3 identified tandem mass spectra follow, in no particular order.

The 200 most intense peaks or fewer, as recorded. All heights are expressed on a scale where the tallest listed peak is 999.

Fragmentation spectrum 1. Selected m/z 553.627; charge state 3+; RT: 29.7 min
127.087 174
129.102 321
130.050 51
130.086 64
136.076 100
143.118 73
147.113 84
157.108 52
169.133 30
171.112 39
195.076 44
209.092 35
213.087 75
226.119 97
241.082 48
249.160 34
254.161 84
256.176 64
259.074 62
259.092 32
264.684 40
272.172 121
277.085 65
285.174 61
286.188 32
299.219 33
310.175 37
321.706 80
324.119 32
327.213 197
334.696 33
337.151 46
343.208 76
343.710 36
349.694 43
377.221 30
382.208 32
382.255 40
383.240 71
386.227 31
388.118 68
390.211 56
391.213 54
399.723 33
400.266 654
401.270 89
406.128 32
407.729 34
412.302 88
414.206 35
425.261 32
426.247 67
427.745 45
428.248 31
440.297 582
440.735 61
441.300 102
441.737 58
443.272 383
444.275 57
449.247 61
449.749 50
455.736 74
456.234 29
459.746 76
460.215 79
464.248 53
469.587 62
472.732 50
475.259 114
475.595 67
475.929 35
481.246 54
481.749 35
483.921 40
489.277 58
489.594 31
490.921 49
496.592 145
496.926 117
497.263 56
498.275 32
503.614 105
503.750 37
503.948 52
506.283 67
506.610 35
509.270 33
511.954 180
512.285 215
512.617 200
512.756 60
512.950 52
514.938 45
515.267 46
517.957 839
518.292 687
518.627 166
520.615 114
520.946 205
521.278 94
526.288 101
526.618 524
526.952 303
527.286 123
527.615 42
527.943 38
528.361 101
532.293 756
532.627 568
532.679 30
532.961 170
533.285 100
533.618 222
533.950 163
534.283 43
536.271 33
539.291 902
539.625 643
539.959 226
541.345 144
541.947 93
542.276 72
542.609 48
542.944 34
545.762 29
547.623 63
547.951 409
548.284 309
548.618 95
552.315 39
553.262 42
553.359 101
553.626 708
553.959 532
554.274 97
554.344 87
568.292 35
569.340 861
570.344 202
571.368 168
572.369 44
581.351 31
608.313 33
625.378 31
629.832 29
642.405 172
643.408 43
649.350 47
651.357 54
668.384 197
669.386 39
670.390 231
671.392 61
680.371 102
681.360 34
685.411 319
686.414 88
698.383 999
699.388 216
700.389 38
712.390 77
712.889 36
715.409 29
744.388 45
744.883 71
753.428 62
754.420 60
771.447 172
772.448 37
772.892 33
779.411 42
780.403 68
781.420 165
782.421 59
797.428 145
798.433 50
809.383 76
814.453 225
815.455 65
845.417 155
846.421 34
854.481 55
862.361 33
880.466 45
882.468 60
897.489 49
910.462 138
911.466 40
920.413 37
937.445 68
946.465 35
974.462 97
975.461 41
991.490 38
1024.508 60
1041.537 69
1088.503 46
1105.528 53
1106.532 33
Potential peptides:
- RVALEEM[Oxidation]ENK[Carbamyl]PRK (90%)
Chemical formula: C68H119N23O23S
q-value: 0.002
Fragment assignments: y1 = 147.113, y3 = 400.266, y4 = 571.368, y4++ = 286.188, y5 = 685.411, y5++ = 343.208, y6 = 814.453, y6++ = 407.729, y7++ = 481.246, b2 = 256.176, b3 = 327.213, b4 = 440.297, b5 = 569.340, b5++ = 285.174, b6 = 698.383, b6++ = 349.694, b7 = 845.417, b8 = 974.462, b9 = 1088.503, y1-H2O = 129.102, y1-NH3 = 130.086, y3-H2O = 382.255, y3-NH3 = 383.240, y4-H2O = 553.359, y5-NH3 = 668.384, y5-NH3++ = 334.696, y6-NH3 = 797.428, y7-CH4SO = 897.489, y7-CH4SO++ = 449.247, y7-NH3++ = 472.732, b6-H2O = 680.371, b6-NH3 = 681.360, b7-CH4SO = 781.420, b7-H2O++ = 414.206, b8-CH4SO = 910.462, b9-CH4SO = 1024.508, a3 = 299.219, a4 = 412.302, a5 = 541.345, a6 = 670.390, a8 = 946.465, prec-CH4SO+++ = 532.293, prec-H2O+++ = 547.623, prec-NH3+++ = 547.951, prec+++ = 553.626, int EEM[Oxidation]-H2O = 388.118, int EEM[Oxidation] = 406.128, int K[Carbamyl]PR = 425.261, y5++ M+1 = 343.710, y3 M+1 = 401.270, b4 M+1 = 441.300, y7-CH4SO++ M+1 = 449.749, y7++ M+1 = 481.749, prec-CH4SO+++ M+1 = 532.627, prec-CH4SO+++ M+2 = 532.961, prec-NH3+++ M+1 = 548.284, prec-NH3+++ M+2 = 548.618, prec+++ M+1 = 553.959, b5 M+1 = 570.344, y4 M+1 = 572.369, y5-NH3 M+1 = 669.386, a6 M+1 = 671.392, y5 M+1 = 686.414, b6 M+1 = 699.388, b6 M+2 = 700.389, b7-CH4SO M+1 = 782.421, y6-NH3 M+1 = 798.433, y6 M+1 = 815.455, b7 M+1 = 846.421, b8-CH4SO M+1 = 911.466, b8 M+1 = 975.461

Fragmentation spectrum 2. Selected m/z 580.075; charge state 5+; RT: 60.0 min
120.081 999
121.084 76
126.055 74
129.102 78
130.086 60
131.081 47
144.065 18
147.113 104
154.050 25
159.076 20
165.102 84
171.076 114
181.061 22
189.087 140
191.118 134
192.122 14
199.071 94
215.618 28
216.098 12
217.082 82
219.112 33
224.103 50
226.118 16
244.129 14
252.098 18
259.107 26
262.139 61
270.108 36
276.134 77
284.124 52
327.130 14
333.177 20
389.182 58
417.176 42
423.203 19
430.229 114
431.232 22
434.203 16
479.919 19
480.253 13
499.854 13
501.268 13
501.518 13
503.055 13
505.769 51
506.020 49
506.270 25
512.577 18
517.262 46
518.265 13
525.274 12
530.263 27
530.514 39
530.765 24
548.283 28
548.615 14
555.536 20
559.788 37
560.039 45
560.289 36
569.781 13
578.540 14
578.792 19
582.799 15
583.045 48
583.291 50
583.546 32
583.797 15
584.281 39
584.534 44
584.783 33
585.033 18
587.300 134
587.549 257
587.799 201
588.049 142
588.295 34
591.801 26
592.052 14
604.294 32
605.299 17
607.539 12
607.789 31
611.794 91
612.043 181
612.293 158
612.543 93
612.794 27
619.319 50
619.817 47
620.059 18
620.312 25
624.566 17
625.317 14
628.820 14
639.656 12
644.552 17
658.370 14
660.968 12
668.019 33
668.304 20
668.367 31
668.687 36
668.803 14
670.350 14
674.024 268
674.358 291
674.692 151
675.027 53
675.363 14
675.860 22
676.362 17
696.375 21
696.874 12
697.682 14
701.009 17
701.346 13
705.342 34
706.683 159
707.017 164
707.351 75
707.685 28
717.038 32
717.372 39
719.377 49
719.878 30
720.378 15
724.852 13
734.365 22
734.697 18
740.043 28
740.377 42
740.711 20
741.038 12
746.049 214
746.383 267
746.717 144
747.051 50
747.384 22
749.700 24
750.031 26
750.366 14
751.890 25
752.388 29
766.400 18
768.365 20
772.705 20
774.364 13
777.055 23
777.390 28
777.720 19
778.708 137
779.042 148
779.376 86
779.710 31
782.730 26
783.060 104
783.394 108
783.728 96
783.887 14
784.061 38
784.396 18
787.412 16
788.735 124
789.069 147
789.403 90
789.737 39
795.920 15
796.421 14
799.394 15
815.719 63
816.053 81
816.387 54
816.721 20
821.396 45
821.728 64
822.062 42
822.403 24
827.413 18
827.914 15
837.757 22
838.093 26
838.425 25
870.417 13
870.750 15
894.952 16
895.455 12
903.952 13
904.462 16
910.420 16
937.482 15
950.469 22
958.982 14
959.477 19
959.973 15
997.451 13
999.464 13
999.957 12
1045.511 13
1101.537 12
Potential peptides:
- ESAFQSEPRISESLVRHAS[Phospho]TSSPADK (90%)
Chemical formula: C118H191N36O47P
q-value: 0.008
Fragment assignments: y1 = 147.113, y2 = 262.139, y3 = 333.177, y4 = 430.229, y4++ = 215.618, y5 = 517.262, y6 = 604.294, y7 = 705.342, y12++ = 668.304, y13++ = 724.852, y14++ = 768.365, y14+++ = 512.577, y19+++ = 706.683, y20+++ = 749.700, y21+++ = 778.708, y22+++ = 821.396, y23+++ = 870.417, b2 = 217.082, y1-H2O = 129.102, y1-NH3 = 130.086, y2-H2O = 244.129, y8-H3PO4 = 774.364, y9-H3PO4++ = 423.203, y11-H3PO4++ = 569.781, y12-H3PO4++ = 619.319, y13-H3PO4++ = 675.860, y14-H3PO4++ = 719.377, y16-H3PO4++ = 827.413, b2-H2O = 199.071, b3-H2O = 270.108, b4-H2O = 417.176, b11-H2O++ = 607.789, a2 = 189.087, int PAD = 284.124, int SAFQ = 434.203, int PRISES = 670.350, immonium F = 120.081, immonium F M+1 = 121.084, y4 M+1 = 431.232, y5 M+1 = 518.265, y6 M+1 = 605.299, y12-H3PO4++ M+1 = 619.817, y12++ M+1 = 668.803, y13-H3PO4++ M+1 = 676.362, y19+++ M+1 = 707.017, y19+++ M+2 = 707.351, y19+++ M+3 = 707.685, y14-H3PO4++ M+1 = 719.878, y14-H3PO4++ M+2 = 720.378, y20+++ M+1 = 750.031, y20+++ M+2 = 750.366, y21+++ M+1 = 779.042, y21+++ M+2 = 779.376, y21+++ M+3 = 779.710, y22+++ M+1 = 821.728, y22+++ M+2 = 822.062, y22+++ M+3 = 822.403, y16-H3PO4++ M+1 = 827.914, y23+++ M+1 = 870.750

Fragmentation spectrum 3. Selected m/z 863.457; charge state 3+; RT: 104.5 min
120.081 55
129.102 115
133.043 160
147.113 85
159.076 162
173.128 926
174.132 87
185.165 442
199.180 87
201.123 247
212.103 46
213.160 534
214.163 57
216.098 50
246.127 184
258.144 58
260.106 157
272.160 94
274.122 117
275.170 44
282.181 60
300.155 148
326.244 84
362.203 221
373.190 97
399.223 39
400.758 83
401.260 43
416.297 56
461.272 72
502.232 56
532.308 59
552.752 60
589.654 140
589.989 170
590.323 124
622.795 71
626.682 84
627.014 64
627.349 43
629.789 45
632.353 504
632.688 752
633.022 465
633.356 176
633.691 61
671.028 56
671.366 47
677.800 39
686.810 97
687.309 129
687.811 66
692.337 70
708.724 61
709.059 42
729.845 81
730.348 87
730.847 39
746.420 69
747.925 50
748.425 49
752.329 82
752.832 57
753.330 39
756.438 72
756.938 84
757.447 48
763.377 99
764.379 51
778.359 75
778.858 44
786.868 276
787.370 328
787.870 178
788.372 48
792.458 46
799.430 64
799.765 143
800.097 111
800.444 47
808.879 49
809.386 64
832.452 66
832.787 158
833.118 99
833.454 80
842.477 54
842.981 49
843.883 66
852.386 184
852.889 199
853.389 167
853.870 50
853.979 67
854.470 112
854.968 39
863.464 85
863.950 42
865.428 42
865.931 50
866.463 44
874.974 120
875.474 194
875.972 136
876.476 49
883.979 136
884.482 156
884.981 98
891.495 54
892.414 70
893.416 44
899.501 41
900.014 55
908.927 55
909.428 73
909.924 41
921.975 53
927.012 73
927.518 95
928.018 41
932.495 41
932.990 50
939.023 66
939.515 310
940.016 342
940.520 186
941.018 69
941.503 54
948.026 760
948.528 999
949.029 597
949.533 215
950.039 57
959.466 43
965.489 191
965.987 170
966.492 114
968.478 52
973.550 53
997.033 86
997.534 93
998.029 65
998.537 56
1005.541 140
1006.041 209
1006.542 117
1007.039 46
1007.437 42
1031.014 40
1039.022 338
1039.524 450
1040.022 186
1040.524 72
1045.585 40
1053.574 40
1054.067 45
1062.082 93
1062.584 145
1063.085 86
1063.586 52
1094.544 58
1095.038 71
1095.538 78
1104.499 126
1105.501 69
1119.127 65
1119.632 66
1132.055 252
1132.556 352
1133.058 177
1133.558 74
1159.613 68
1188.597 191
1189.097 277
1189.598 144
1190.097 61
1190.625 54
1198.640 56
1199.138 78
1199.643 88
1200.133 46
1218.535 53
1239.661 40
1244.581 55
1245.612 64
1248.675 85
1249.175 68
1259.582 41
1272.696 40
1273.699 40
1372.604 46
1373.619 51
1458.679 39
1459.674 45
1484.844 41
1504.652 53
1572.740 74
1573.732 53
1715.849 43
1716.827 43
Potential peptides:
- VLIE[Carbamidomethyl]FSLLRLENPDEAC[Carbamidomethyl]AVSQK (90%)
Chemical formula: C113H186N30O37S
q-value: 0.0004
Fragment assignments: y1 = 147.113, y2 = 275.170, y3 = 362.203, y4 = 461.272, y5 = 532.308, y6 = 692.337, y7 = 763.377, y8 = 892.414, y9 = 1007.437, y10 = 1104.499, y10++ = 552.752, y11 = 1218.535, y15++ = 865.428, y16++ = 921.975, y17++ = 965.489, y18++ = 1039.022, y19++ = 1132.055, y20++ = 1188.597, b2 = 213.160, b3 = 326.244, b12 = 1484.844, y1-H2O = 129.102, y2-NH3 = 258.144, y7-H2O++ = 373.190, a2 = 185.165, immonium F = 120.081, immonium C(cam) = 133.043, b2 M+1 = 214.163, y7 M+1 = 764.379, y15++ M+1 = 865.931, y8 M+1 = 893.416, y17++ M+1 = 965.987, y17++ M+2 = 966.492, y18++ M+1 = 1039.524, y18++ M+2 = 1040.022, y18++ M+3 = 1040.524, y10 M+1 = 1105.501, y19++ M+1 = 1132.556, y19++ M+2 = 1133.058, y19++ M+3 = 1133.558, y20++ M+1 = 1189.097, y20++ M+2 = 1189.598, y20++ M+3 = 1190.097

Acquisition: Digestion was done with trypsin. The instrument was Orbitrap Exploris 480, and the fragmentation method was HCD.